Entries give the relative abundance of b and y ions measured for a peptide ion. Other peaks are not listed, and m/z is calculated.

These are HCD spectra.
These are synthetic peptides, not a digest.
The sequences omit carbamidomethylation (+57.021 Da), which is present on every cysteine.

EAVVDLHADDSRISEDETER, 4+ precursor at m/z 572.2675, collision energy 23
201.0870 3 b2
553.9117 7 y14 3+
567.7729 2 y9 2+
591.6064 20 y15 3+
611.2889 11 y10 2+
629.9487 100 y16 3+
662.9715 83 y17 3+
695.9943 25 y18 3+
719.6733 2 y19 3+
726.3159 1 y12 2+
761.8344 5 y13 2+
830.3639 2 y14 2+

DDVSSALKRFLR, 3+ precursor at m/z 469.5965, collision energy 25
175.1190 1 y1
231.0612 14 b2
330.1296 5 b3
416.7794 1 y6 2+
417.1616 2 b4
452.2980 3 y7 2+
495.8140 17 y8 2+
539.3300 100 y9 2+
588.8642 48 y10 2+
646.3777 3 y11 2+

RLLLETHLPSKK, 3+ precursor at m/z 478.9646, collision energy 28
147.1128 34 y1
270.1924 1 b2
275.2078 8 y2
286.6920 2 y5 2+
355.2214 19 y6 2+
362.2398 6 y3
383.2765 8 b3
405.7452 33 y7 2+
432.2585 98 b7 2+
459.2926 100 y4
470.2665 1 y8 2+
488.8005 40 b8 2+
496.3606 13 b4
526.8086 1 y9 2+
537.3269 4 b9 2+
572.3766 40 y5
580.8430 12 b10 2+
583.3506 1 y10 2+
625.4032 51 b5
639.8926 2 y11 2+
644.8904 35 b11 2+
709.4355 14 y6
726.4509 52 b6
810.4832 5 y7
863.5098 25 b7
939.5258 1 y8
976.5938 36 b8

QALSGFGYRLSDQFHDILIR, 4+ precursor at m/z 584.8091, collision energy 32
175.1190 11 y1
200.1030 8 b2
288.2030 3 y2
313.1870 4 b3
383.7321 26 y6 2+
401.2871 7 y3
457.2664 7 y7 2+
514.3712 21 y4
521.2957 8 y8 2+
559.3020 1 y13 3+
578.3091 16 y14 3+
578.8091 2 y9 2+
622.3251 3 y10 2+
627.3320 13 y15 3+
629.3981 44 y5
646.3391 54 y16 3+
648.3226 3 b12 2+
675.3498 100 y17 3+
678.8671 1 y11 2+
713.0445 28 y18 3+
736.7235 4 y19 3+
766.4570 21 y6
838.4493 2 y13 2+
866.9601 9 y14 2+
913.5254 4 y7
940.4943 3 y15 2+
969.0051 7 y16 2+
1012.5211 9 y17 2+

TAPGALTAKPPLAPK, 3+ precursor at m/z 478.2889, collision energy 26
147.1128 1 y1
173.0921 17 b2
244.1656 12 y2
311.6998 12 y6 2+
315.2027 2 y3
511.2875 5 b6
518.3317 2 y10 2+
525.3395 3 y5
553.8502 3 y11 2+
582.3610 12 y12 2+
622.3923 22 y6
630.8873 100 y13 2+
666.4059 2 y14 2+
750.4872 3 y7
821.5244 3 y8
922.5720 7 y9

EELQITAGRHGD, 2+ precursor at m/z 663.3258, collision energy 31
259.0925 36 b2
328.1252 5 y3
357.1699 2 y7 2+
372.1765 13 b3
413.7119 2 y8 2+
477.7412 5 y9 2+
484.2263 2 y4
500.2351 11 b4
534.2833 10 y10 2+
541.2477 19 y5
568.2964 2 b10 2+
596.8071 2 b11 2+
598.8046 3 y11 2+
612.2849 29 y6
713.3325 100 y7
826.4166 66 y8
954.4752 28 y9
998.5266 4 b9
1067.5592 11 y10

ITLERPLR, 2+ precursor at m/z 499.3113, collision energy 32
175.1190 100 y1
215.1390 38 b2
271.1821 38 y4 2+
385.2558 38 y3
442.7693 38 y7 2+
613.3668 12 b5
823.5036 25 b7